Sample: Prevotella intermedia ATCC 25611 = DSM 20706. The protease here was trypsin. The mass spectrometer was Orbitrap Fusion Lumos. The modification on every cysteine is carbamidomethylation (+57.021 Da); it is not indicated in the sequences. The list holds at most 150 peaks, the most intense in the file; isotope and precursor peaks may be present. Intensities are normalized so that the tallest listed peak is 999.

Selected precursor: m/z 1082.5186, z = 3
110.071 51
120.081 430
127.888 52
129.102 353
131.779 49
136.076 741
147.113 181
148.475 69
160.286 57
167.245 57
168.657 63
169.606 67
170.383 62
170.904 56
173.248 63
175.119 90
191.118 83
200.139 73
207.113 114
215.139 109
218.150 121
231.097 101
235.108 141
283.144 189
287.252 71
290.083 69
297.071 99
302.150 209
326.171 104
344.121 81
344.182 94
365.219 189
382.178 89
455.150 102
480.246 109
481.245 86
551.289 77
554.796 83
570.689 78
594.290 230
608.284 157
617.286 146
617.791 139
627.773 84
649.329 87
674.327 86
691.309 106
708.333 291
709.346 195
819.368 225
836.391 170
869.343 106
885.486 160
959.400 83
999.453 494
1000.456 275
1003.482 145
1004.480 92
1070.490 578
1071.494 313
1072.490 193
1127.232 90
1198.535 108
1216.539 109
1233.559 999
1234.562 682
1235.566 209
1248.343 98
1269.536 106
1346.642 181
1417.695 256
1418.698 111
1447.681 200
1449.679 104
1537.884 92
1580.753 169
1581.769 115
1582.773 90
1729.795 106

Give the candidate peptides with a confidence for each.
FKEQDQNLTEIAYFATIYAYQNNDFAK (0.98)

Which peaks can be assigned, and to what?
F immonium	120.08
y1-H2O	129.10
Y immonium	136.08
y1	147.11
y2-H2O	200.14
internal AY-CO	207.11
internal LT	215.14
y2	218.15
internal TE	231.10
internal AY	235.11
internal LTE-H2O	326.17
internal NND	344.12
internal LTE	344.18
y3	365.22
internal AYF	382.18
y4	480.25
y5	594.29
b10-H2O++	608.28
b10++	617.29
b10++ 13C	617.79
y6-NH3	691.31
y6	708.33
b12++	709.35
y7-NH3	819.37
y7	836.39
y8	999.45
y8 13C	1000.46
b8	1003.48
b8 13C	1004.48
y9	1070.49
y9 13C	1071.49
y9 13C2	1072.49
b10-NH3	1216.54
b10	1233.56
b10 13C	1234.56
b10 13C2	1235.57
b11	1346.64
b12	1417.70
b12 13C	1418.70
y12	1447.68
b13	1580.75
b13 13C	1581.77
b13 13C2	1582.77

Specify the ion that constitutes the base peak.
It is b10 at m/z 1233.559: the first 10 residues (FKEQDQNLTE), charge 1+.

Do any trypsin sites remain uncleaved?
Yes: after K2 (1 in all).

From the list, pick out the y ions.
y1, y2, y3, y4, y5, y6, y7, y8, y9 and y12.

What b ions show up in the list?
b8, b10, b11, b12 and b13.